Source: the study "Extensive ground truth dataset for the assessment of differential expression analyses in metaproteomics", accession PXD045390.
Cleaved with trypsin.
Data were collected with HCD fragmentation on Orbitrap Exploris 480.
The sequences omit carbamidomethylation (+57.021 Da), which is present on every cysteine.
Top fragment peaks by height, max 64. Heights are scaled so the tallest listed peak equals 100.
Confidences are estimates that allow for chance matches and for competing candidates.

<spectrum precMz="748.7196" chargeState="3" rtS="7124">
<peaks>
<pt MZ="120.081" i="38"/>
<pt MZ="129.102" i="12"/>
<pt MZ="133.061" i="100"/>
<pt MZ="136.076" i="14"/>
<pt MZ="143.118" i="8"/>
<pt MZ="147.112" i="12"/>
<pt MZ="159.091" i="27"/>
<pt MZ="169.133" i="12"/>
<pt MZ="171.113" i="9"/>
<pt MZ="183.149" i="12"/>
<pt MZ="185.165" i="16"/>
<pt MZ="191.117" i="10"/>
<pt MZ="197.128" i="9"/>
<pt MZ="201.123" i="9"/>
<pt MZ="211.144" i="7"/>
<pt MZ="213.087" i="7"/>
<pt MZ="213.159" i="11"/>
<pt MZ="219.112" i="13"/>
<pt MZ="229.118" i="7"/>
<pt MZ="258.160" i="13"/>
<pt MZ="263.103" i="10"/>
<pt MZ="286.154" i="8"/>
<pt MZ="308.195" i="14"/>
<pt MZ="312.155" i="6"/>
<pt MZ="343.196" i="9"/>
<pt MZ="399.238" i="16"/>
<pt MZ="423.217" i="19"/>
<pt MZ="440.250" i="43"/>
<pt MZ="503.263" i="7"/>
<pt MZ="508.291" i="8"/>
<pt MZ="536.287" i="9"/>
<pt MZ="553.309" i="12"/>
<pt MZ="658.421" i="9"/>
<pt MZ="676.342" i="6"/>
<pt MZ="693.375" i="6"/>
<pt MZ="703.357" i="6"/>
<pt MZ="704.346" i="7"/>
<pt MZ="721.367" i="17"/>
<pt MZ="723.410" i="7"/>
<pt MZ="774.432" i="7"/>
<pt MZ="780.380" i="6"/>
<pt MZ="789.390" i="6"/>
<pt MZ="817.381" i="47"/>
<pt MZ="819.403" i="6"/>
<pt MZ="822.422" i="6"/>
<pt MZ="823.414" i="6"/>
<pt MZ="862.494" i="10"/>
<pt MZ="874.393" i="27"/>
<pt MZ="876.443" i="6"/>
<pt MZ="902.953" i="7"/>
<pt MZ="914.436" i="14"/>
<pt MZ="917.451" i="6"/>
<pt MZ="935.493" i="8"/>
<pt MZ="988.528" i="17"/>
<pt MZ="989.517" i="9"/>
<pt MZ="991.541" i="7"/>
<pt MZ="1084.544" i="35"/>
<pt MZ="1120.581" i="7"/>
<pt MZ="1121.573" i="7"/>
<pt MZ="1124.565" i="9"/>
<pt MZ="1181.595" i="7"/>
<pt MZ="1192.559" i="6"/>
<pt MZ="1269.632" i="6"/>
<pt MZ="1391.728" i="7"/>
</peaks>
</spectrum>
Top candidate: AFFGLGQPGLPPGHIDAEPPIN
ID confidence: probable
Mods: none | Formula: C105H154N26O29 | Theoretical neutral mass: 2243.1375 Da | Precursor error: -0.2 ppm | Matched intensity: 37% | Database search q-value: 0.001 | Observed mass: 2243.137 Da | Stretches of unproven order: A1-F2, F3-L5, G6-Q7, P8-L10, P11-E18, P20-I21
Ion assignments:
133.061  y1
343.196  y3
440.250  y4
219.112  b2
536.287  b5
721.367  b7
988.528  b10
902.953  b18(2+)
229.118  y2-NH3
703.357  b7-H2O
704.346  b7-NH3
191.117  a2
508.291  a5
693.375  a7
308.195  LPP internal
120.081  immonium F